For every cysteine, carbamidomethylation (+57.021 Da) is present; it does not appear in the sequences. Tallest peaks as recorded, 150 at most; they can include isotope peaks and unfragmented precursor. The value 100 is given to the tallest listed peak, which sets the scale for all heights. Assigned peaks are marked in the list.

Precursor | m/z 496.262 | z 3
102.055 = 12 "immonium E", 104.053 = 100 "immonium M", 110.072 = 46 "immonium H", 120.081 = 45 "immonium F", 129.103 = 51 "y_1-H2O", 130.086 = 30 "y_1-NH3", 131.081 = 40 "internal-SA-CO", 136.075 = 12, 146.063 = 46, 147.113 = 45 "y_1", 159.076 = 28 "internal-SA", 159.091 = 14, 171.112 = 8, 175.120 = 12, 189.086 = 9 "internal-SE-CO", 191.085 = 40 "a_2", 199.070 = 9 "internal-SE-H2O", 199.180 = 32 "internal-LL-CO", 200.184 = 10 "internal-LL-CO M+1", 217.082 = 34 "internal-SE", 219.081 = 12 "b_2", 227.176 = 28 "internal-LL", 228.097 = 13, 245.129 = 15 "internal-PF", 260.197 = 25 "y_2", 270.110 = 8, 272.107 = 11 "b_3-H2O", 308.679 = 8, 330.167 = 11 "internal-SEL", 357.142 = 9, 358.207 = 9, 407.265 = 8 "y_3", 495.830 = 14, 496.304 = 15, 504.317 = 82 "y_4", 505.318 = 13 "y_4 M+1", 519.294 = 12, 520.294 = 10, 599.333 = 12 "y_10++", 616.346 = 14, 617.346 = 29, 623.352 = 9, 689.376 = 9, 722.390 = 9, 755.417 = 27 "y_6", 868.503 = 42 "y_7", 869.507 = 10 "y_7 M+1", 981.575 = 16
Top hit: MSASELLNHPFIK, near certain
Mods: none | Chemical formula: C67H107N17O19S | Bond coverage: 8 of 12 | Measured neutral mass: 1485.764 Da | Residues whose order the peaks leave open: M1-S2, S4-L6, N8-H9

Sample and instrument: The sample was digested using trypsin. The peptides were measured on Q Exactive.